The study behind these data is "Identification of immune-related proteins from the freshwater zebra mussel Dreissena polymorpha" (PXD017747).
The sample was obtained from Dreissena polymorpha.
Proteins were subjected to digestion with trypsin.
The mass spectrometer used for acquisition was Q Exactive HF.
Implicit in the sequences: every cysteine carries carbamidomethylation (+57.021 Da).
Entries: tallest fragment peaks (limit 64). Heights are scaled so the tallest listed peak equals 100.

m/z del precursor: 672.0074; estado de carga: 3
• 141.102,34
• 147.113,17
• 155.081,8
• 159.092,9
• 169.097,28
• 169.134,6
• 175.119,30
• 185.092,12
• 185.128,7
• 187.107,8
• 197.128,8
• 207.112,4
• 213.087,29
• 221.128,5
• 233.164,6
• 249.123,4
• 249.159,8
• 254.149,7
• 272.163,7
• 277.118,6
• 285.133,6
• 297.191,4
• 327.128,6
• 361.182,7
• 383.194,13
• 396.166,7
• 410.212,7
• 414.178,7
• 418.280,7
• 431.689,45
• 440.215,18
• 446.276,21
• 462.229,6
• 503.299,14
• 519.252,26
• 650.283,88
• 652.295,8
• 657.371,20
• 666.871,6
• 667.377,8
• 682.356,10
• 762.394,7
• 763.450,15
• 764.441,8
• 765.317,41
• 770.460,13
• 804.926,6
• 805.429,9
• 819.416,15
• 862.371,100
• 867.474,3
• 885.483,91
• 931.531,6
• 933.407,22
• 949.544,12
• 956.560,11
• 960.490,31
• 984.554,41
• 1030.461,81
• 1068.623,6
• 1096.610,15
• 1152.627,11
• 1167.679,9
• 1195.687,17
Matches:
1. KGFIGPGIDVPAPDMGTGER, 0.99
Mods: none
Theoretical neutral mass: 2012.9990 Da
Matched intensity: 60%
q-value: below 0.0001
Protein match: glutamate dehydrogenase [NAD(P)(+)] (DPMN_024306, A0A9D4LPJ0)
Location: 197-216
Species: Dreissena polymorpha
Residues the ladder does not order: K1-I4, P6-G7, D14-M15, G18-E19
Marked peaks: {"862.371": "y8", "885.483": "b9", "1030.461": "y10", "431.689": "y8 2+", "765.317": "y7", "984.554": "b10", "175.119": "y1", "213.087": "internal PD", "169.097": "b2-NH3", "519.252": "y5", "933.407": "y9", "446.276": "b4", "657.371": "b7", "503.299": "b5", "383.194": "internal PGID", "770.460": "b8", "185.092": "internal PD-CO", "956.560": "a10", "197.128": "internal VP", "155.081": "internal GP", "418.280": "a4", "361.182": "y3", "462.229": "y4", "169.134": "internal VP-CO", "867.474": "b9-H2O"}
Probably mixed in: APIRPDIVSFVHFEMKK (3+), giving y1 147.113, y5 682.356, b7 763.450, y6 819.416, b9 949.544, b10 1096.610, b11 1195.687